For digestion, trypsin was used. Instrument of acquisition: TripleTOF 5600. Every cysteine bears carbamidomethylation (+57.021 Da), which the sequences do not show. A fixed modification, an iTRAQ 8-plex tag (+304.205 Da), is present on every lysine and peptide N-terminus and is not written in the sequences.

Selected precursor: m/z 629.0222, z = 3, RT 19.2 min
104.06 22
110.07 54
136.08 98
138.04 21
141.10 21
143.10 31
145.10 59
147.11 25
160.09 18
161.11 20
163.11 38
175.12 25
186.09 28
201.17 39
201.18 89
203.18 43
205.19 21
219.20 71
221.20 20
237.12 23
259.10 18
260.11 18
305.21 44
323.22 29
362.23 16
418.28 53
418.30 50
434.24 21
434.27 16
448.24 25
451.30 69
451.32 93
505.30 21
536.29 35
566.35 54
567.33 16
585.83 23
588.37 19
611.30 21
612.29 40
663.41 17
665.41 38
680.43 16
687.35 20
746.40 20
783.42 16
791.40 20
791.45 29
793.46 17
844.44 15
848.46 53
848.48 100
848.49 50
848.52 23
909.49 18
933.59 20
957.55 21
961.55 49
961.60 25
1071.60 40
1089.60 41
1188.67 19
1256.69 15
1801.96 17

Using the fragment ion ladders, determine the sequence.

At charge 3+, a precursor m/z of 629.0222 gives a neutral mass of 1884.045 Da.

Beginning at water plus a proton (19.018), read the y ions from the C-terminus:
y1 451.32: +432.30 = K(+304.21)
y2 566.35: +115.03 = D
y3 665.41: +99.06 = V
y4 793.46: +128.05 = Q
From the last y ion up to MH+: 1091.59 = residues left unassigned

b series (read from the N-terminus; start 1.007, a proton):
b1 418.30: +417.29 = L/I with the terminal +304.21
b ion 663.41: +245.11 = residues left unassigned
b ion 791.45: +128.04 = Q
b ion 848.48: +57.03 = G
b ion 961.55: +113.07 = L/I

Given the precursor mass, the b ion at 961.55 and the y ion at 793.46 break bonds that are 131.05 apart: M

The steps fix L[245.11]QGLMQVDK, where a mass stands for residues that they leave open. I and L are not distinguished.

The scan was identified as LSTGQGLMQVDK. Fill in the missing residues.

The gap of 245.11 is STG, calculated 245.101.
Total: 1884.060 Da calculated, 1884.045 Da from the precursor.

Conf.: 0.99
Annotated peaks: 104.06 imm(M) | 418.30 b1 | 451.32 y1 | 566.35 y2 | 588.37 b3-H2O | 663.41 b4 | 665.41 y3 | 791.45 b5 | 793.46 y4 | 848.48 b6 | 961.55 b7